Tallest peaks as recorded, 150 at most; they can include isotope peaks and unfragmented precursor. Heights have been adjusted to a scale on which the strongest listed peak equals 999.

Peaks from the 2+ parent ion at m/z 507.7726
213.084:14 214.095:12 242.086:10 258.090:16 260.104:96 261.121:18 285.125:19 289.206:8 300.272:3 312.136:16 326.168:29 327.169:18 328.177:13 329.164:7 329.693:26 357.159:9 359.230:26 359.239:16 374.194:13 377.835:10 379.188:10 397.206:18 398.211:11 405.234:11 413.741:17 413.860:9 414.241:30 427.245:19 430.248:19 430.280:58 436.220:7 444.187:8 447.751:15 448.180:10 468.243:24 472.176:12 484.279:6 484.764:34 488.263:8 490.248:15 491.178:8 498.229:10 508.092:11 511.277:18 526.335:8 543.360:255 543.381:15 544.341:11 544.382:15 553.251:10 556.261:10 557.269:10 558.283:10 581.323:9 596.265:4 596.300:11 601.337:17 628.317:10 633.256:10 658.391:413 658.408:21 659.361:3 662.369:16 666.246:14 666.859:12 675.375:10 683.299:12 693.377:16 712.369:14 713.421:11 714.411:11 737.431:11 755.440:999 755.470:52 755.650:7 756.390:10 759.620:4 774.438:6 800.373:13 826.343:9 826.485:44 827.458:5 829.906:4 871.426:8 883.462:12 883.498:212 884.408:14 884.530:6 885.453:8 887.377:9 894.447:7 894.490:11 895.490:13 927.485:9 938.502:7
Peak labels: 260.104 b3, 326.168 int(PDL), 329.164 a4, 329.693 y6^2+, 357.159 b4, 359.239 y3, 397.206 int(APDL), 405.234 y8-NH3^2+, 413.741 y8^2+, 430.280 y4, 444.187 a5, 468.243 int(PDLAA), 472.176 b5, 526.335 y5-NH3, 543.360 y5, 658.391 y6, 737.431 y7-H2O, 755.440 y7, 826.485 y8, 883.498 y9
Assignment: MGAPDLAALR
ID confidence: 99%
Mods: none
Molecular formula: C43H75N13O13S
Precursor mass error: -2.1 ppm
Explained intensity: 71%
Bond coverage: 7 of 9
Protein: FtsZ-localized protein A (fzlA, A0A0H3CDY2)
Organism: Caulobacter vibrioides

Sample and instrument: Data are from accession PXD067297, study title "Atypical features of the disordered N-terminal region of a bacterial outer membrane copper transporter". The sample derives from Caulobacter vibrioides NA1000. Protein cleavage by trypsin. Instrument used: timsTOF Pro.